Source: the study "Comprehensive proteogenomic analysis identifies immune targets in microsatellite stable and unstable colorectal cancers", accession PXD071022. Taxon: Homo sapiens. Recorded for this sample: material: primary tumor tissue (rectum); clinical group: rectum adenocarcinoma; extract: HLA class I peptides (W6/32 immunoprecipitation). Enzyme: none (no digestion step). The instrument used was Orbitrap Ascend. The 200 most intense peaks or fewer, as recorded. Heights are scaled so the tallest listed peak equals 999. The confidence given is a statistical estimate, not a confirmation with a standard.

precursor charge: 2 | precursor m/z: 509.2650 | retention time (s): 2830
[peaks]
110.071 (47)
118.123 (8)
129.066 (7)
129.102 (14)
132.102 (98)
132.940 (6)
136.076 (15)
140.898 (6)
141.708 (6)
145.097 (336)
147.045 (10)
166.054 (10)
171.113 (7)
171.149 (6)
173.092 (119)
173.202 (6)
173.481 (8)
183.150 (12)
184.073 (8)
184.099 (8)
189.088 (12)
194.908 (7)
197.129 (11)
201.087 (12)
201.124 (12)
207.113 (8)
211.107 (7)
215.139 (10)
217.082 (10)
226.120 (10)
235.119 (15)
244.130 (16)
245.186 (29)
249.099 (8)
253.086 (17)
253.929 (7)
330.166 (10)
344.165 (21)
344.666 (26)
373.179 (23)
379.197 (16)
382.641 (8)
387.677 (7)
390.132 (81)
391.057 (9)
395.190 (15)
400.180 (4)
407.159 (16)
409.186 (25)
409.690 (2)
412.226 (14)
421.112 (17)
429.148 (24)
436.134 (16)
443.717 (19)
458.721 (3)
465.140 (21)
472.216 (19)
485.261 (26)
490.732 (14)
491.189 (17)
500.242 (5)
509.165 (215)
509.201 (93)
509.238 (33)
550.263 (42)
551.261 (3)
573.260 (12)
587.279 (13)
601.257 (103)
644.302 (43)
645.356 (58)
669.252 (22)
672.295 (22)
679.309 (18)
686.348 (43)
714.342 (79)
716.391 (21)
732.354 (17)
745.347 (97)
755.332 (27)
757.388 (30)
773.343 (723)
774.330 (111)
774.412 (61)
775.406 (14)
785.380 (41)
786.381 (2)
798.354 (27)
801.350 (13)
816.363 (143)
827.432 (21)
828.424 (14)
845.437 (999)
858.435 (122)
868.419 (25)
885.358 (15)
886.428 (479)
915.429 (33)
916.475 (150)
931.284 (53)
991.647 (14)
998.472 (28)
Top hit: TAAERDEIL (99%)
PTMs: none; Elemental formula: C42H72N12O17; Mass error: +1.6 ppm; Matched intensity: 62%; Bond coverage: 7 of 8; Precursor neutral mass: 1016.515 Da
Interpreted peaks: 132.102: y1+, 245.186: y2+, 645.356: y5+, 845.437: y7+, 916.475: y8+, 173.092: b2+, 244.130: b3+, 644.302: b6+, 773.343: b7+, 886.428: b8+, 443.717: b8++, 827.432: y7-H2O+, 226.120: b3-H2O+, 755.332: b7-H2O+, 868.419: b8-H2O+, 145.097: a2+, 745.347: a7+, 858.435: a8+, 201.087: internal AE, 472.216: internal AERD